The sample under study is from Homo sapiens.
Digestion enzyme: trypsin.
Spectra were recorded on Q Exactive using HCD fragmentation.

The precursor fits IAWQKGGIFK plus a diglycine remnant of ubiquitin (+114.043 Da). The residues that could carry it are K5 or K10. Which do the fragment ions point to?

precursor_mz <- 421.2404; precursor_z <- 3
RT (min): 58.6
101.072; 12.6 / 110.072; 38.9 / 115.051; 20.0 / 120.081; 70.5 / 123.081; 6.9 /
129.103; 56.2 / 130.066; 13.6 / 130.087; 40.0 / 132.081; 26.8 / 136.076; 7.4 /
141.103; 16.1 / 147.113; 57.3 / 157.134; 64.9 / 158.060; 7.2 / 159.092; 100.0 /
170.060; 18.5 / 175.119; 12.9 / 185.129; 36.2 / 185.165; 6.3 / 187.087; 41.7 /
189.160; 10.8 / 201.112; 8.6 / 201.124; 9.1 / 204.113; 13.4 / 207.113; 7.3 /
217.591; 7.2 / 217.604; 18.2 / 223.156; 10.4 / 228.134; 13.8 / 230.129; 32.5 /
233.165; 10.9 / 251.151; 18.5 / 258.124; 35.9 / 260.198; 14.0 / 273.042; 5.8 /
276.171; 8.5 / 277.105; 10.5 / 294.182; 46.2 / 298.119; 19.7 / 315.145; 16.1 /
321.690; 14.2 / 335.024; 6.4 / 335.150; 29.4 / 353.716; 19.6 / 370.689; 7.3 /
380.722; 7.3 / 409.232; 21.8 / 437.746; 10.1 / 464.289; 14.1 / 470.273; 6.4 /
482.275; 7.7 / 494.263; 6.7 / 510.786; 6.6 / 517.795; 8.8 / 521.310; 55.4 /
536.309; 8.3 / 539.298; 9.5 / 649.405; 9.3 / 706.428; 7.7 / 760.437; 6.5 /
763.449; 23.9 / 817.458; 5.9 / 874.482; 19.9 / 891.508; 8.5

The site of modification is K5; the peptide is IAWQK[+114.0429]GGIFK. Localization to K5 is in line with y1 at 147.113, y2 at 294.182 and y4 at 464.289; localization to K10 is not.

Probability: 99%
Ion assignments: 101.072 is Imm-Q, 115.051 is int. GG, 120.081 is Imm-F, 129.103 is y1-H2O, 130.087 is y1-NH3, 147.113 is y1, 157.134 is a2, 159.092 is Imm-W, 185.129 is b2, 228.134 is int. GGI, 230.129 is int. AW-CO, 258.124 is int. AW, 276.171 is y2-H2O, 294.182 is y2, 315.145 is int. WQ, 437.746 is y7-NH3++, 464.289 is y4, 470.273 is int. K[+114.0429]GGI, 521.310 is y5, 539.298 is y8++, 763.449 is y6, 874.482 is y7-NH3, 891.508 is y7